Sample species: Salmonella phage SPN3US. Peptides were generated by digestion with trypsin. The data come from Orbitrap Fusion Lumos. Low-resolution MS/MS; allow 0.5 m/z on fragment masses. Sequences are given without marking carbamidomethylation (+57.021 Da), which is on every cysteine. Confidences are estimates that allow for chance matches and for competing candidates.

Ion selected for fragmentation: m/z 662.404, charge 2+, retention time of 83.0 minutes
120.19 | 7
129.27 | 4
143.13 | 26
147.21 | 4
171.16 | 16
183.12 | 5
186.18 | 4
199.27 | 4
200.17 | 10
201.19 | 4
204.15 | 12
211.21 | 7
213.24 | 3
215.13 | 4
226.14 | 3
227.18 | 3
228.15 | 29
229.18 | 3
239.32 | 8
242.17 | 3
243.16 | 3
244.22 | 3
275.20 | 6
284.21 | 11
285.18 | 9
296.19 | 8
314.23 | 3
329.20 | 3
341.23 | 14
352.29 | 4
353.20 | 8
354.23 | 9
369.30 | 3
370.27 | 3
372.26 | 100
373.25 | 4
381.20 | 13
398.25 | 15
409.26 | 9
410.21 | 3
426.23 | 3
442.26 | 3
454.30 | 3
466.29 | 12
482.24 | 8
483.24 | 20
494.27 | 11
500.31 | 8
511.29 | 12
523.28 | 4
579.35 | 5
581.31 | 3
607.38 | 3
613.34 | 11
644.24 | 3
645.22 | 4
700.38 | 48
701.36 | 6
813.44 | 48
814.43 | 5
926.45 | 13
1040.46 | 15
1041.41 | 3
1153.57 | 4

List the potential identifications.
GILNLLSLQPAGK
Confidence: confident, 99%
Runners-up: none close

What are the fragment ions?
143.13 a2; 147.21 y1; 171.16 b2; 186.18 y2-H2O; 204.15 y2; 275.20 y3; 284.21 b3; 354.23 y4-H2O; 370.27 a4; 372.26 y4; 373.25 y4 13C; 381.20 b4-NH3; 398.25 b4; 482.24 y5-H2O; 483.24 y5-NH3 or a5; 494.27 b5-NH3; 500.31 y5; 511.29 b5; 607.38 b6-NH3; 613.34 y6; 700.38 y7; 701.36 y7 13C; 813.44 y8; 814.43 y8 13C; 926.45 y9; 1040.46 y10; 1041.41 y10 13C

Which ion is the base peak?
Ion: y4. m/z: 372.26. Corresponds to the last 4 residues (PAGK), charge 1+.